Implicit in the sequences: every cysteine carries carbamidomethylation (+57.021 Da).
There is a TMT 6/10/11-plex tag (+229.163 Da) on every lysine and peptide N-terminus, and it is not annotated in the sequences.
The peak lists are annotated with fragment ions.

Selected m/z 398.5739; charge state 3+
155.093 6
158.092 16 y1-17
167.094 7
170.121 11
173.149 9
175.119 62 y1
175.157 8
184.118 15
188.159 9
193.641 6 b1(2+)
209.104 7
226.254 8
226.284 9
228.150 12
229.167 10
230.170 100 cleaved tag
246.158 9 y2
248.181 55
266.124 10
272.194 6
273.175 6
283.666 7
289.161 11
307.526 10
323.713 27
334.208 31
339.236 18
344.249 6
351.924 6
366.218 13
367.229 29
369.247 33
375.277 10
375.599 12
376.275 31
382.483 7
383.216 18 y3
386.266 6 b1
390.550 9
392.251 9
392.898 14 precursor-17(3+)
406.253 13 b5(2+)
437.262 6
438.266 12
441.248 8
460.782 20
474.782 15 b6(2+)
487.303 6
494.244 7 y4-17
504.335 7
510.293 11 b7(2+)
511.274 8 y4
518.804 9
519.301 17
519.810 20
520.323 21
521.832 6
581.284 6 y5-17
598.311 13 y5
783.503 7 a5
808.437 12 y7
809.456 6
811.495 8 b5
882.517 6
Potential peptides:
1. RPLSQHAR (confidence 0.99)
Modifications: only the fixed ones
Elemental formula: C48[13C]4H89N18[15N]O13
Theoretical neutral mass: 1192.6992 Da
Intensity explained: 36%
Backbone bonds with an ion: 6 of 7
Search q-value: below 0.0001
Protein: Kinesin-like protein KIF3B (KIF3B, O15066)
Position in protein: 637-644
Taxon: Homo sapiens
Measured neutral mass: 1192.700 Da

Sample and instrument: Sample source (organism): Homo sapiens. Sample conditions: strain: SaOS-2; material: osteosarcoma cells; tmt mix: MST4 overexpression and empty vector control, three replicates each. Digestion enzyme: trypsin. Mass spectrometer: Orbitrap Fusion. Fragmentation method: HCD.